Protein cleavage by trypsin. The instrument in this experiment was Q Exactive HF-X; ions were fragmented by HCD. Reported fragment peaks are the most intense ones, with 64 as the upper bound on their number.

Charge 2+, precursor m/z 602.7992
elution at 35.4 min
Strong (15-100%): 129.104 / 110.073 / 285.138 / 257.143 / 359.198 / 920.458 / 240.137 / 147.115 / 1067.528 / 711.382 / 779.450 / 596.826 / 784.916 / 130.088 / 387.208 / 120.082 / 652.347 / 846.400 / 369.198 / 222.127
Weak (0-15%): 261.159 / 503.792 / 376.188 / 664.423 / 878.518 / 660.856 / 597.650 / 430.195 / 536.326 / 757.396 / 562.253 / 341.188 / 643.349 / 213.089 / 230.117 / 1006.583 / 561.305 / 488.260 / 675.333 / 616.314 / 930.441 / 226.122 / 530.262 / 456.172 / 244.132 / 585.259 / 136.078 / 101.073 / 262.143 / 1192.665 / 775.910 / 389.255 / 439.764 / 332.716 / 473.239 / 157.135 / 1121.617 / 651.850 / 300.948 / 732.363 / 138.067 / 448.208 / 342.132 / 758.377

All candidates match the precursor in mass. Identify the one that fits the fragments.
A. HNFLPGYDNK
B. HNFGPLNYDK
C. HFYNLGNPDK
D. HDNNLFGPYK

Answer: C
The b and y ions that match come to 4 for A, 3 for B, 12 for C and 3 for D.

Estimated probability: 99%
Annotation:
y1 +K	147.115
y2 +D	262.143
y3 +P	359.198
y4 +N	473.239
y5 +G	530.262
y6 +L	643.349
y7 +N	757.396
y8 +Y	920.458
y9 +F	1067.528
b2 +HF	285.138
b3 +Y	448.208
b4 +N	562.253
b5 +L	675.333
b6 +G	732.363
b7 +N	846.400
y1-H2O	129.104
y1-NH3	130.088
y2-H2O	244.132
y3-H2O	341.188
b3-H2O	430.195
a2	257.143
internal-PD	213.089
imm H	110.073
imm F	120.082
imm Y	136.078